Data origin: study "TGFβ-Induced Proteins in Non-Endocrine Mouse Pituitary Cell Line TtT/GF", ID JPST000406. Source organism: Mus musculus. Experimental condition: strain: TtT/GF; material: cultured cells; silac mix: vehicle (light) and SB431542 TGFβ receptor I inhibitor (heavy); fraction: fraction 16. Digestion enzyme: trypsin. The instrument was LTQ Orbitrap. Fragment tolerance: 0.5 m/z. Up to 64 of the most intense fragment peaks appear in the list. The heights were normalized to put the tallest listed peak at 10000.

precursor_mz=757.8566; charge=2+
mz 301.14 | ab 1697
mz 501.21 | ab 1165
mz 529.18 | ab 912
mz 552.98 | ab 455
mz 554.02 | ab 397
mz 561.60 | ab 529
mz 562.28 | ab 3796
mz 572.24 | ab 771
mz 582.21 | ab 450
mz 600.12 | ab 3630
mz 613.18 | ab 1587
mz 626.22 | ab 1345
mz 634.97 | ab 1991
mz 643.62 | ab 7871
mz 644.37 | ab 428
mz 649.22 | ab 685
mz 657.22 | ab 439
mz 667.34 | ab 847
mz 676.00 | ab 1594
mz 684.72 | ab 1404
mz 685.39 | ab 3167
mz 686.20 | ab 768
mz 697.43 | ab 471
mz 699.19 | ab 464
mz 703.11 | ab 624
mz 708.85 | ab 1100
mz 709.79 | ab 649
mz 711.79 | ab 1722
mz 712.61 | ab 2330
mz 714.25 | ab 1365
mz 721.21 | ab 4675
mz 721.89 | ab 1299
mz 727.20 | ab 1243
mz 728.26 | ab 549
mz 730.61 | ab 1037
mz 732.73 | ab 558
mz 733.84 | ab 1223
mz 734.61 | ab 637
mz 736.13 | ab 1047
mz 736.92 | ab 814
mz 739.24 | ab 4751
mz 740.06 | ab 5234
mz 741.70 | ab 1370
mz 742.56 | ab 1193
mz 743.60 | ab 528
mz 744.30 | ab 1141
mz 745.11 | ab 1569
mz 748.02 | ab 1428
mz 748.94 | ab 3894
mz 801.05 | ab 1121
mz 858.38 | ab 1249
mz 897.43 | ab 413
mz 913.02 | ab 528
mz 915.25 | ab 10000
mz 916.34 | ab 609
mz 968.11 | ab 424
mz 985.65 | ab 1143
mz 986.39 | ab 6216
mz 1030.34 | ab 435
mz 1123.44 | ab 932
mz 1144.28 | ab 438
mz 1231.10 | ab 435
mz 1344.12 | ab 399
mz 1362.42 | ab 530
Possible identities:
1. VEYHAGGSTQNSMK[Label:13C(6)] - 0.99
Molecular formula: C56[13C]6H97N19O23S; Calculated mass: 1513.6927 Da; Share of listed intensity explained: 45%; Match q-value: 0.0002; Taxon: Mus musculus
Matched peaks: 501.21 (a4), 529.18 (b4), 562.28 (y11(2+)), 572.24 (a5), 582.21 (b5-H2O), 600.12 (b5), 613.18 (y5), 643.62 (y12(2+)), 657.22 (b6), 699.19 (y13-H2O(2+)), 714.25 (y6 or b7), 748.94 (prec-H2O(2+)), 858.38 (y8), 897.43 (y9-H2O), 915.25 (y9), 916.34 (y9 13C), 986.39 (y10), 1030.34 (b10), 1123.44 (y11), 1144.28 (b11), 1362.42 (b13)